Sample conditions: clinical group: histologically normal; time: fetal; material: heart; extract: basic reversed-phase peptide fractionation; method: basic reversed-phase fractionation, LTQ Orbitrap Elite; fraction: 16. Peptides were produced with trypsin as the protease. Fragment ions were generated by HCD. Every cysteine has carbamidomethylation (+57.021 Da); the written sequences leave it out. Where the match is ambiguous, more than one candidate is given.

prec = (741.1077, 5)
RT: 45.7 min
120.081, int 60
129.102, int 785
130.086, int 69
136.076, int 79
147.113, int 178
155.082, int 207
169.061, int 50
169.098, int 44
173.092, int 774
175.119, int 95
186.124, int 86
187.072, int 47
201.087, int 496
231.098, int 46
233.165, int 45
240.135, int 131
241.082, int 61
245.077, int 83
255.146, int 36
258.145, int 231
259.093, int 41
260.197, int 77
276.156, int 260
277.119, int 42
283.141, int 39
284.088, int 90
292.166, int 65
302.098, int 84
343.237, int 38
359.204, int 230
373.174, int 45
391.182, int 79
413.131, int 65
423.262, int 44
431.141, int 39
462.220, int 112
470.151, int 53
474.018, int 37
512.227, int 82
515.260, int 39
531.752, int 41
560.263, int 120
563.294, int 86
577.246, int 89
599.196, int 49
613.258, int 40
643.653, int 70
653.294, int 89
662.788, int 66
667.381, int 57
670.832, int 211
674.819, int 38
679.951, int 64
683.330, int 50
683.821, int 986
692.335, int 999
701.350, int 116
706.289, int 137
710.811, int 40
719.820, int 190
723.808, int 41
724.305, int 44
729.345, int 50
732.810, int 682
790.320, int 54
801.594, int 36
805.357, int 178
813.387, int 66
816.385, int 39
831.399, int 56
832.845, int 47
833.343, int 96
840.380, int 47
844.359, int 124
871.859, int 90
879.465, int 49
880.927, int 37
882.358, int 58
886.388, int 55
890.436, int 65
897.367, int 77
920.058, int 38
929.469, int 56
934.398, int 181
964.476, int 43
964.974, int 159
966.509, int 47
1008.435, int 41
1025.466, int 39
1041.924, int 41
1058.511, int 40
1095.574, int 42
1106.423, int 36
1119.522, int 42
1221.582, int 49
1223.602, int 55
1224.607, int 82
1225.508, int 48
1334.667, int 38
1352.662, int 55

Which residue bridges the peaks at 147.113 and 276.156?
The difference is 129.043, which corresponds to glutamate (E), residue mass 129.043.

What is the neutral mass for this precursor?
(m/z − 1.00728) × 5 = 3700.502 Da.

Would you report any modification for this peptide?
No reportable modification.

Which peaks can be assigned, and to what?
| m/z | ion |
|---|---|
| 147.113 | y1+ |
| 276.156 | y2+ |
| 391.182 | y3+ |
| 462.220 | y4+ |
| 577.246 | y5+ |
| 706.289 | y6+ |
| 805.357 | y7+ |
| 934.398 | y8+ |
| 531.752 | y9++ |
| 1119.522 | y10+ |
| 560.263 | y10++ |
| 653.294 | y12++ |
| 710.811 | y13++ |
| 832.845 | y15++ |
| 897.367 | y16++ |
| 201.087 | b2+ |
| 833.343 | b15++ |
| 679.951 | b18+++ |
| 129.102 | y1-H2O+ |
| 130.086 | y1-NH3+ |
| 258.145 | y2-H2O+ |
| 373.174 | y3-H2O+ |
| 723.808 | b13-NH3++ |
| 173.092 | a2+ |
| 284.088 | int(EGD-H2O) |
| 302.098 | int(EGD) |
| 431.141 | int(EEGD) |
| 120.081 | imm. F |
| 724.305 | b13-NH3++ M+1 |

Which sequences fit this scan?
AEEGDADEKLFEESDDKEDEDADGKEVEDADEK
Confidence in the match: near certain, 99%

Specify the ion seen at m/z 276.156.
m/z 276.156 is assigned as y2+, that is, the last 2 residues (EK), charge 1+.

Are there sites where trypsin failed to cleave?
Yes, 3; the enzyme did not cut after K9, K17 and K25.

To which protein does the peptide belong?
17S U2 SnRNP complex component HTATSF1 (HTATSF1, O43719), residues 663 to 695.